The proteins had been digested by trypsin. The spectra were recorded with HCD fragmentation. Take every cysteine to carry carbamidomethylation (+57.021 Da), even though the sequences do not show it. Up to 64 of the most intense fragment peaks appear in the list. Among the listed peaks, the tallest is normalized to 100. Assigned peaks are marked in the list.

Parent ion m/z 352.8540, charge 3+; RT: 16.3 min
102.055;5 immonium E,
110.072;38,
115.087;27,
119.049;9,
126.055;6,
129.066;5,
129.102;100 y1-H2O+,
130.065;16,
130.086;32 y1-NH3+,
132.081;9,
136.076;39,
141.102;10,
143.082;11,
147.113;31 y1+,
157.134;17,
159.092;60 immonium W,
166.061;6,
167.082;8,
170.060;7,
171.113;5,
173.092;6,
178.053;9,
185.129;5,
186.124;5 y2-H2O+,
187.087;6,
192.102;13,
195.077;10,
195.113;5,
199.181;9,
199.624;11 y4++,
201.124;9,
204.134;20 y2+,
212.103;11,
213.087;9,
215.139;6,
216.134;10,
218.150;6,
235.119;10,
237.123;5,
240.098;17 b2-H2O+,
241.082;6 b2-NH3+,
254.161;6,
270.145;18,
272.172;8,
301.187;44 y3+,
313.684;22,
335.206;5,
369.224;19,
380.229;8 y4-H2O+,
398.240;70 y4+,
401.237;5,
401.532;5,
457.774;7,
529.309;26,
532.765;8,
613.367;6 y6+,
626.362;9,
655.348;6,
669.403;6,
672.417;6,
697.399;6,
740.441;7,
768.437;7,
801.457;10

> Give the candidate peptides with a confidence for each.
QEWSKPPGK, confident

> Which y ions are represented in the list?
y1, y2, y3, y4 and y6.

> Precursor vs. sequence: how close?
The expected m/z is 352.8539, making the error +0.2 ppm.

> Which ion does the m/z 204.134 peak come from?
m/z 204.134 is identified as y2+, representing the last 2 residues (GK), charge 1+.